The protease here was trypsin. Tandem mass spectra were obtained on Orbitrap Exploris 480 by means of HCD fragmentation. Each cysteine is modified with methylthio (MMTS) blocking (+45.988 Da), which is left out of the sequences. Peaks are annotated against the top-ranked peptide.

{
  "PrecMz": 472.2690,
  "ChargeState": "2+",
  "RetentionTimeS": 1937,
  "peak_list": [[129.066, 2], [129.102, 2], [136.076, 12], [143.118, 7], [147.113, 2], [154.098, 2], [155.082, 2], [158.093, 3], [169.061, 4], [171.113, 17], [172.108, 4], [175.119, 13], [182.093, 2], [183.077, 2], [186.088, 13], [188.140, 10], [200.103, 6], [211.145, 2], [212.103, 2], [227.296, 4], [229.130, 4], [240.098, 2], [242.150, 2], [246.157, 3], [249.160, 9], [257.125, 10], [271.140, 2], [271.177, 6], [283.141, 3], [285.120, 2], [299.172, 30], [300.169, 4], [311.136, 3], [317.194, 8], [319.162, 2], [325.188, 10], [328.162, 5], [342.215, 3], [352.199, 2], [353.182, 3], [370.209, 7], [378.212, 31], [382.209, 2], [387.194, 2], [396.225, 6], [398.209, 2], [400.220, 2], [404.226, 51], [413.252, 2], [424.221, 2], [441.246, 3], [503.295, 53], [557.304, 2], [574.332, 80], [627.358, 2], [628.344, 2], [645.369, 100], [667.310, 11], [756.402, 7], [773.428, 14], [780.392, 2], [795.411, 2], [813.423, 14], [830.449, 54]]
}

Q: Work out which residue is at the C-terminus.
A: That is arginine (R).

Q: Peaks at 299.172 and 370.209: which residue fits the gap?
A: Observed 71.037, residue mass 71.037, matched to alanine (A).

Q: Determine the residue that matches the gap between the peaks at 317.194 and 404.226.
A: Between the peaks lies a gap of 87.032, matching serine (S), for which the residue mass is 87.032.

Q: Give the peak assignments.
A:
175.12: y1
246.16: y2
317.19: y3
404.23: y4
503.30: y5
574.33: y6
645.37: y7
773.43: y8
830.45: y9
171.11: b2
299.17: b3
370.21: b4
441.25: b5
158.09: y1-NH3
229.13: y2-NH3
300.17: y3-NH3
557.30: y6-NH3
628.34: y7-NH3
756.40: y8-NH3
378.21: y8-H2O^2+
813.42: y9-NH3
352.20: b4-H2O
353.18: b4-NH3
424.22: b5-NH3
143.12: a2
271.18: a3
342.22: a4
413.25: a5
172.11: int(QA-CO)
186.09: int(GQ)
200.10: int(QA)
242.15: int(AAV)
257.13: int(GQA)
271.14: int(QAA)
328.16: int(GQAA)

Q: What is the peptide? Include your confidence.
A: {"LGQAAVSAAR": "99%"}